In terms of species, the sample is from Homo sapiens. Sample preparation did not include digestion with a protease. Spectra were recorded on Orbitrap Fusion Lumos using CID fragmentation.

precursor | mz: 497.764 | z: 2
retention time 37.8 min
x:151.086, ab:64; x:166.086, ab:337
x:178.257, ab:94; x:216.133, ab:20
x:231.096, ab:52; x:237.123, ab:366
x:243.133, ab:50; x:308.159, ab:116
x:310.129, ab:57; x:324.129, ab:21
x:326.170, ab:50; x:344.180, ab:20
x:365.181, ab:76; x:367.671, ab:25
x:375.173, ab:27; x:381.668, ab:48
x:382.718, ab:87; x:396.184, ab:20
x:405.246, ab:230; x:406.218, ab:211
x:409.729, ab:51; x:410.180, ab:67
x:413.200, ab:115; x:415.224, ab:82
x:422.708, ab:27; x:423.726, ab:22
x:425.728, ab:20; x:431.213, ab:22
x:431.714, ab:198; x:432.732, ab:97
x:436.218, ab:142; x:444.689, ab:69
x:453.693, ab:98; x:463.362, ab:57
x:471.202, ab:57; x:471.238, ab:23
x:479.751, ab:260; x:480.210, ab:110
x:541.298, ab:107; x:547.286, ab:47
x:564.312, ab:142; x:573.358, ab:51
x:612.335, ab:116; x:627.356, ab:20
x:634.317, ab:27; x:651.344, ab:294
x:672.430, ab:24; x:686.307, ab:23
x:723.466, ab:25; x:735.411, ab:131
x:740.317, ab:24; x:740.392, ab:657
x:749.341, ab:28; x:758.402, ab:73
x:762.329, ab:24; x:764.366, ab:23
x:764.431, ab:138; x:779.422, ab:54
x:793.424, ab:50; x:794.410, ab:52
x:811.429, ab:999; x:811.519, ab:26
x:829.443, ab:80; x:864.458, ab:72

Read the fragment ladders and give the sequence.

In neutral form, the 2+ precursor at m/z 497.764 has a mass of 993.513 Da.

The y ions, taken from the C-terminus, build up from water plus a proton (19.018):
y1 166.086: +147.068 = F
y2 237.123: +71.037 = A
y3 365.181: +128.058 = Q
y4 436.218: +71.037 = A
y5 564.312: +128.094 = K
y6 651.344: +87.032 = S
y7 764.431: +113.087 = L/I
From the final y ion to the full peptide (MH+): 230.09 = a gap that fits E + T, or M + V (order open)

b series, N-terminal residue first, counted from a proton (1.007):
b2 231.096: +230.089 = a gap that fits E + T (order open)
b3 344.180: +113.084 = L/I
b4 431.213: +87.033 = S
b(n) 758.402: +327.189 = unidentified residues
b(n) 829.443: +71.041 = A
Step from the last b ion to MH+ less water: 147.07 = F

The steps fix [230.089 Da]LSKAQAF, where a mass stands for residues that they leave open. L stands for leucine or isoleucine, which have the same mass.

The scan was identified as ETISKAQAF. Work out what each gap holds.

230.089 = ET (calculated 230.090)
The peptide's calculated mass is 993.513 Da.

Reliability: high
Fragment matches: 166.086 [y1] | 216.133 [internal-SK] | 231.096 [b2] | 237.123 [y2] | 326.170 [b3-H2O] | 344.180 [b3] | 365.181 [y3] | 382.718 [y7^2] | 406.218 [b8-H2O^2] | 413.200 [b4-H2O] | 415.224 [b8^2] | 431.213 [b4] | 436.218 [y4] | 541.298 [b5-H2O] | 547.286 [y5-NH3] | 564.312 [y5] | 612.335 [b6-H2O] | 634.317 [y6-NH3] | 651.344 [y6] | 740.392 [b7-H2O] | 758.402 [b7] | 764.431 [y7] | 811.429 [b8-H2O] | 829.443 [b8]